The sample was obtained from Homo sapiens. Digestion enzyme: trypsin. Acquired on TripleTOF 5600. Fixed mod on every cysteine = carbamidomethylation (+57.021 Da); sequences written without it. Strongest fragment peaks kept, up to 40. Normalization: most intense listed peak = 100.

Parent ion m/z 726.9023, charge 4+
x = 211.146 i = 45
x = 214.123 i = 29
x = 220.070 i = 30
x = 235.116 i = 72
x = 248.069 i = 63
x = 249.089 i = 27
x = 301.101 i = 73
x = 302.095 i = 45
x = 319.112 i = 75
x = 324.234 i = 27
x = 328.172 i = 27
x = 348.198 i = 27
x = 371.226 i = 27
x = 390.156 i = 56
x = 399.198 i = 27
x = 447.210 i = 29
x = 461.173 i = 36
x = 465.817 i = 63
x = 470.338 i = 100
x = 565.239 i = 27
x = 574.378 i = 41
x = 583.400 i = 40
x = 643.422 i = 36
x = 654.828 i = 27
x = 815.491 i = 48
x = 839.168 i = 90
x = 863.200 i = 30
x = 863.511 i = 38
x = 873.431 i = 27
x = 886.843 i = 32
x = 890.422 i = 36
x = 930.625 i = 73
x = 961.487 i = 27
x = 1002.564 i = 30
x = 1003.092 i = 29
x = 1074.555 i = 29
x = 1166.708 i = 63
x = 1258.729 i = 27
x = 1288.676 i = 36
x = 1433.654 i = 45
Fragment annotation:
* 470.338 = y(4)+
* 930.625 = y(8)+
* 465.817 = y(8)++
* 643.422 = y(11)++
* 815.491 = y(21)+++
* 839.168 = y(22)+++
* 248.069 = b(2)+
* 319.112 = b(3)+
* 301.101 = b(3)-H2O+
* 214.123 = int. AAA
* 324.234 = int. LLP
Proposed sequence: CSAAALDVLANVYRDELLPHILPLLK (90%)
Modified residues: only the fixed ones; Elemental formula: C132H218N34O37S; Theoretical neutral mass: 2903.5943 Da; Precursor mass error: -4.9 ppm; Matched intensity: 40%; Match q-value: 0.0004; Taxon: Homo sapiens